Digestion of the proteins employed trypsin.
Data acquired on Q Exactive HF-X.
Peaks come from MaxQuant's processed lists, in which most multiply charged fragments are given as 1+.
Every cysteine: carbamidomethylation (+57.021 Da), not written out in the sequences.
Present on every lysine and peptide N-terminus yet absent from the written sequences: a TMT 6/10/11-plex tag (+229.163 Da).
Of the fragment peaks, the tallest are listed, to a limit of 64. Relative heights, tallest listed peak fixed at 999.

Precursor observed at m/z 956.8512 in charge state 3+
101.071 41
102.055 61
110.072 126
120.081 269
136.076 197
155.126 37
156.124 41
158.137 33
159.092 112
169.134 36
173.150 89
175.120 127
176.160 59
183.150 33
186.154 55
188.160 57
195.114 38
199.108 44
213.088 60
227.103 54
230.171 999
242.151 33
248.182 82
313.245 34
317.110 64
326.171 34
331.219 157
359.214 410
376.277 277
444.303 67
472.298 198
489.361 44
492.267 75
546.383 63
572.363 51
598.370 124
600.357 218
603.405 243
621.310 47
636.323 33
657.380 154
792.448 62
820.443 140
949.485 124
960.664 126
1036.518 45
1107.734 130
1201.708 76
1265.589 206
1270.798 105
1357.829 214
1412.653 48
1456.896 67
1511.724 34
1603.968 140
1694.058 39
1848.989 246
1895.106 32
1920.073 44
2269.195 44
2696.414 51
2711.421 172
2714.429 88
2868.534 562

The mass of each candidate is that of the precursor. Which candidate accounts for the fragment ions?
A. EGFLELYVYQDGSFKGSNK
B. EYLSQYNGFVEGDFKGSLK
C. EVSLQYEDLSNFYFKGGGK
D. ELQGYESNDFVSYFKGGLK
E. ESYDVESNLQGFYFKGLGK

Choice D (ELQGYESNDFVSYFKGGLK).

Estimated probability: 0.99
Peak labels:
immonium Q	101.07
immonium E	102.06
immonium F	120.08
immonium Y	136.08
intact tag	230.17
int. LQ	242.15
int. SND	317.11
a1	331.22
b1	359.21
y1	376.28
a2	444.30
b2	472.30
y2	489.36
y3	546.38
a3	572.36
b3	600.36
y4	603.41
b4	657.38
a5	792.45
b5	820.44
b6	949.49
y5	960.66
b7	1036.52
y6	1107.73
b9	1265.59
y7	1270.80
y8	1357.83
b10	1412.65
y9	1456.90
b11	1511.72
y10	1603.97
y13	1920.07
y16	2269.20
parent	2868.53